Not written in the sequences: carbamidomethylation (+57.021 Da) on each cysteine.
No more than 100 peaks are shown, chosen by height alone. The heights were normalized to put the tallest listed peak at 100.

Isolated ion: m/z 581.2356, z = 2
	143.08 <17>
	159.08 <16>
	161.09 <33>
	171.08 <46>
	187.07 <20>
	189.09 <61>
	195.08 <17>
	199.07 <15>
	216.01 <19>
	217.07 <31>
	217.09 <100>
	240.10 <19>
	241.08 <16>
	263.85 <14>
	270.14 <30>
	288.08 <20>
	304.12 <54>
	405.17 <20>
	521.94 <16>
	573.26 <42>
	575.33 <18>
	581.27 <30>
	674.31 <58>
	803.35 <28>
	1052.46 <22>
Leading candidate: GDDAETGPRED, 90%
Theoretical neutral mass: 1160.4582 Da; Explained intensity: 19%; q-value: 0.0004
Identified fragments: b3 (288.08) | y5 (573.26) | y6 (674.31) | y7 (803.35)

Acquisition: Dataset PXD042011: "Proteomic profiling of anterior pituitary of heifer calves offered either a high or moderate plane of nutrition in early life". Taxon: Bos taurus. Frozen pituitary tissue was bead-homogenised and the protein extracted, then digested with the PreOmics iST kit. Label-free LC-MS/MS used an M-Class UPLC coupled to a Q Exactive HF-X in random order. Proteins were quantified with MaxQuant. Cleaved with trypsin. Peptide fragmentation: HCD.